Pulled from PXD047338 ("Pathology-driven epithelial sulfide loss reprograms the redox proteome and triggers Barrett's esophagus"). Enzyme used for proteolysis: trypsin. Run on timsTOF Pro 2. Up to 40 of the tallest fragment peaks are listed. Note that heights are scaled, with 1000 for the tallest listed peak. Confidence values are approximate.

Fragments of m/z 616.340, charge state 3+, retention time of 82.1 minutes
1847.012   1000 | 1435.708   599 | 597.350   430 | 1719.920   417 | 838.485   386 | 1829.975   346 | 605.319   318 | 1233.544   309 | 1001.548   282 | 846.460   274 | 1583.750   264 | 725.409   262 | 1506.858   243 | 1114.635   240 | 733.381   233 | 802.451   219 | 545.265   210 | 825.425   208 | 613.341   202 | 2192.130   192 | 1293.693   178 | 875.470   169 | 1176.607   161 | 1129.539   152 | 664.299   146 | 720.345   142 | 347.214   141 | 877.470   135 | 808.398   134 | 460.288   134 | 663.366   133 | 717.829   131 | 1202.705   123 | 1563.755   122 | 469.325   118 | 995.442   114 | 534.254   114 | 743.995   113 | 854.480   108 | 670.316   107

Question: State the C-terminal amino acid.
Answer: R = arginine.

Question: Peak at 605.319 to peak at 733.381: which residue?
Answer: Delta = 128.062; match: glutamine (Q) (residue mass 128.059).

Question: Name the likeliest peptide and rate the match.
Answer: KDVYVQLYLQHLTAR, 99%

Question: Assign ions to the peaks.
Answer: [(460.29, "y4"), (597.35, "y5"), (605.32, "b5"), (613.34, "y10-NH3(2+)"), (725.41, "y6"), (733.38, "b6"), (802.45, "y13(2+)"), (838.49, "y7"), (846.46, "b7"), (1001.55, "y8"), (1114.64, "y9"), (1847.01, "precursor")]

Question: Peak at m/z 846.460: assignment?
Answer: The ion b7 gives the peak at m/z 846.460; it corresponds to the first 7 residues (KDVYVQL), charge 1+.

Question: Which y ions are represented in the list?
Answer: y4, y5, y6, y7, y8, y9 and y13.

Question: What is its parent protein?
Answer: Lamina-associated polypeptide 2, isoform alpha (TMPO, P42166), residues 34 to 48.

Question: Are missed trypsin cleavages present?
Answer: Cleavage did not occur after K1; the total is 1.